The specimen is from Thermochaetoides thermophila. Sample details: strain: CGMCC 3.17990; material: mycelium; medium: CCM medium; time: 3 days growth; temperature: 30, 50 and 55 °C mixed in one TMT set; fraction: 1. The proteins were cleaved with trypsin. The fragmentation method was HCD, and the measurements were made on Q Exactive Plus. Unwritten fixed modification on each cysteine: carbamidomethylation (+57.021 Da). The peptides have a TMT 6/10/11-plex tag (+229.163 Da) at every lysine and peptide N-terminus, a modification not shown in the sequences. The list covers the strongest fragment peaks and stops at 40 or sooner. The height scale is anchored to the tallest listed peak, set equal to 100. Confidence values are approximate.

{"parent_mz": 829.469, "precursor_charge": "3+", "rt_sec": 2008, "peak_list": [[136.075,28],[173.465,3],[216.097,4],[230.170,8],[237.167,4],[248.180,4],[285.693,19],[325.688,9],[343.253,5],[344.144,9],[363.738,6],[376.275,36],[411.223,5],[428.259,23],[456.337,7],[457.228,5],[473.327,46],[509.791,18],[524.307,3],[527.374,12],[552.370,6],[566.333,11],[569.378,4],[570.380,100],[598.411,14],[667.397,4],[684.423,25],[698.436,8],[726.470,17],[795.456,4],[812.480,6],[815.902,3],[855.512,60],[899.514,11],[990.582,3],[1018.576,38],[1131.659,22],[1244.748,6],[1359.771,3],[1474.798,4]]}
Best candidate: IIAAQEYLLDDLSQNPPK
Assignment confidence: 0.99
Intensity explained: 84% | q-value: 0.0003 | Protein's organism: Chaetomium thermophilum | Observed mass: 2485.385 Da
Identified fragments: 376.275 -> y1, 473.327 -> y2, 237.167 -> y2(2+), 570.380 -> y3, 285.693 -> y3(2+), 684.423 -> y4, 812.480 -> y5, 899.514 -> y6, 343.253 -> b1, 456.337 -> b2, 527.374 -> b3, 598.411 -> b4, 726.470 -> b5, 855.512 -> b6, 1018.576 -> b7, 1131.659 -> b8, 1244.748 -> b9, 1359.771 -> b10, 1474.798 -> b11, 552.370 -> y3-H2O, 667.397 -> y4-NH3, 795.456 -> y5-NH3, 990.582 -> a7, 216.097 -> internal SQ, 344.144 -> internal LDD, 457.228 -> internal LLDD, 136.075 -> imm Y, 230.170 -> intact tag